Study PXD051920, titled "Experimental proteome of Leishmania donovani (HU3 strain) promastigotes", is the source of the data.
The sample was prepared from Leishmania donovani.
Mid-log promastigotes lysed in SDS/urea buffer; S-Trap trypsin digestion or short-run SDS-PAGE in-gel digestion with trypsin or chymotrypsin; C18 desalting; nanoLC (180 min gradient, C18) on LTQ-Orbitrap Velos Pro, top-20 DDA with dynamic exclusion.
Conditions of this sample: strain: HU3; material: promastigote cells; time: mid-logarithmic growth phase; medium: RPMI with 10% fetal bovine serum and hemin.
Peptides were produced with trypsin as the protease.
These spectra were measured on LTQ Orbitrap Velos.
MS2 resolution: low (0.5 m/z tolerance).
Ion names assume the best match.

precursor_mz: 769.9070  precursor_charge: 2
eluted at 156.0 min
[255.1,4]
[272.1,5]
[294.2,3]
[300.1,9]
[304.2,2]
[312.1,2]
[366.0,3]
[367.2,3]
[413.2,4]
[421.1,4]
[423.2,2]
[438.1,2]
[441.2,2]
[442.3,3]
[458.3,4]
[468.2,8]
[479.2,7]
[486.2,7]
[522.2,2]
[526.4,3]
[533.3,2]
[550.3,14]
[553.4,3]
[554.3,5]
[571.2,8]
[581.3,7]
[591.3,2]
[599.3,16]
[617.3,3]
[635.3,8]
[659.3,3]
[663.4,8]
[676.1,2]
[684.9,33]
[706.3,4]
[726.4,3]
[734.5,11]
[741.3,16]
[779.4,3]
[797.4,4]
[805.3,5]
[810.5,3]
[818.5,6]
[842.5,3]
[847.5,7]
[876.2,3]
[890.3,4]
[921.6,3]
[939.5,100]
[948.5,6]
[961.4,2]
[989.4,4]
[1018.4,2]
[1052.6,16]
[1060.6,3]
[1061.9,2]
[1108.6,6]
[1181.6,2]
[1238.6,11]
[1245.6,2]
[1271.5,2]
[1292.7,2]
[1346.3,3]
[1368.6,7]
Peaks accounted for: y_2 at 294.2; y_4 at 479.2; y_5 at 550.3; y_6 at 663.4; y_7 at 734.5; y_8 at 847.5; y_9 at 948.5; y_10 at 1108.6; y_11 at 1271.5; y_12 at 1368.6; y_12++ at 684.9; b_5 at 591.3; b_7 at 805.3; b_9 at 989.4; b_10 at 1060.6; b_12 at 1245.6; y_5-NH3 at 533.3; b_4-H2O at 413.2
Proposed sequence: AVPYC(+57.02)TLAIANAFK, probability 99%
Theoretical neutral mass: 1537.7963 Da | Matched intensity: 29% | Measured neutral mass: 1537.799 Da | Order not fixed by the main ion series: A1-V2, N11-A12, F13-K14